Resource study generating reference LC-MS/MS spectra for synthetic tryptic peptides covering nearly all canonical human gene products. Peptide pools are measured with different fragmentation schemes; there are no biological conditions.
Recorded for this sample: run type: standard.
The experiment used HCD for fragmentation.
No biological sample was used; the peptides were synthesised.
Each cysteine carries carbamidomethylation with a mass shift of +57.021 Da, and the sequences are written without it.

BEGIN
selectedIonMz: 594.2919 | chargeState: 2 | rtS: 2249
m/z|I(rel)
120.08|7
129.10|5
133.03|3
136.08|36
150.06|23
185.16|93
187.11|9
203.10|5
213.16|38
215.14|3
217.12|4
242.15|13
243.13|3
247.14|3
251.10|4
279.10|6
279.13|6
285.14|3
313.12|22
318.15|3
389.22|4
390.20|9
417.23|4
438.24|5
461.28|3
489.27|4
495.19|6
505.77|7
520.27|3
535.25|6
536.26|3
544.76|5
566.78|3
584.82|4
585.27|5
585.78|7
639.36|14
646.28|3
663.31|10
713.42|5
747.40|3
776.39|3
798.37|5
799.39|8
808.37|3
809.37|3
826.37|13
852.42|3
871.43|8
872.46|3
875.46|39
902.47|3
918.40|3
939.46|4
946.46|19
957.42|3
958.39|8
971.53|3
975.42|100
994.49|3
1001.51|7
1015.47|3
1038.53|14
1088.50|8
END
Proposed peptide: VIGSKFDQYM, 99%
Modified residues: none
Mass error: +0.0 ppm
Intensity explained: 62%
Order not shown by the fragments: S4-D7
Fragment matches:
- immonium F, 120.08
- immonium Y, 136.08
- y1+, 150.06
- a2+, 185.16
- b2+, 213.16
- y2+, 313.12
- b8++, 438.24
- y9++, 544.76
- precursor-NH3++, 585.78
- b7+, 747.40
- b8+, 875.46
- y7+, 918.40
- y8-H2O+, 957.42
- y8-NH3+, 958.39
- y8+, 975.42
- b9+, 1038.53
- y9+, 1088.50